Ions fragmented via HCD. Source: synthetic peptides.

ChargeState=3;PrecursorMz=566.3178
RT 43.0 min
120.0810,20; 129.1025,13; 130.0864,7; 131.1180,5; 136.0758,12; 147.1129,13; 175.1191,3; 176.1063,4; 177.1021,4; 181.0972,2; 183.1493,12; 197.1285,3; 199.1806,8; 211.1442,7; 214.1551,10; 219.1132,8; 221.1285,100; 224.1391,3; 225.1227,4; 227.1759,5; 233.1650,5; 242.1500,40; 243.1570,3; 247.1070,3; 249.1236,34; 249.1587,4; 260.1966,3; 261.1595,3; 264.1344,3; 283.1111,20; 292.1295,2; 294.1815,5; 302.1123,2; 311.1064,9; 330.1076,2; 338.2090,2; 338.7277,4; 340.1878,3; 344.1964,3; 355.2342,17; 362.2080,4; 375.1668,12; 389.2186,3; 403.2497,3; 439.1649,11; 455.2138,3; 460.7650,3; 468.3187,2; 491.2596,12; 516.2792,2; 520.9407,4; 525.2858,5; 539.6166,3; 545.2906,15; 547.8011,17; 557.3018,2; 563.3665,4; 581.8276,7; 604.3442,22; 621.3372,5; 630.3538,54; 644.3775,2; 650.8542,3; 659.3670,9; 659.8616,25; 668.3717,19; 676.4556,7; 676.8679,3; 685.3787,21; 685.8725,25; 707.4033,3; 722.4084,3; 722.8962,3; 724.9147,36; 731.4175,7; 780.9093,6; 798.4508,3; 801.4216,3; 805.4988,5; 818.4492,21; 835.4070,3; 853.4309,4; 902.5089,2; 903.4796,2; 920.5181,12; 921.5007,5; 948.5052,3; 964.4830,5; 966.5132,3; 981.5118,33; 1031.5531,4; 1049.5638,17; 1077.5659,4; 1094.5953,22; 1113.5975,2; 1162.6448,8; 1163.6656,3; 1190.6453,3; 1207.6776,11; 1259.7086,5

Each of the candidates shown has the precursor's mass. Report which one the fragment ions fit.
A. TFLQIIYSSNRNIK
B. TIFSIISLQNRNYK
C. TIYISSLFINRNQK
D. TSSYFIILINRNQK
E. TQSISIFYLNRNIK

TFLQIIYSSNRNIK, option A. Count the b and y ions that match: 15 for A, 4 for B, 4 for C, 4 for D and 7 for E.

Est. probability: 0.99
Labelled peaks:
- a2, 221.1285
- int(LQ), 242.1500
- y12++, 724.9147
- b2, 249.1236
- y8, 981.5118
- y11-NH3++, 659.8616
- y10++, 604.3442
- y9, 1094.5953
- y7, 818.4492
- imm(F), 120.0810
- y11++, 668.3717
- int(LQI), 355.2342
- y9++, 547.8011
- y1-H2O, 129.1025
- y1, 147.1129
- imm(Y), 136.0758
- y8++, 491.2596
- y10, 1207.6776
- int(LQ-CO), 214.1551
- y11-H2O++, 659.3670
- int(II-CO), 199.1806
- y1-NH3, 130.0864
- y6, 731.4175
- int(II), 227.1759
- int(FL-CO), 233.1650
- y8-NH3, 964.4830
- y9-NH3, 1077.5659
- b3, 362.2080
- y13++, 798.4508
- y7-NH3, 801.4216
- y10-NH3, 1190.6453
- int(FLQ), 389.2186
- b3-H2O, 344.1964
- int(FL), 261.1595
- y2, 260.1966
- int(LQII), 468.3187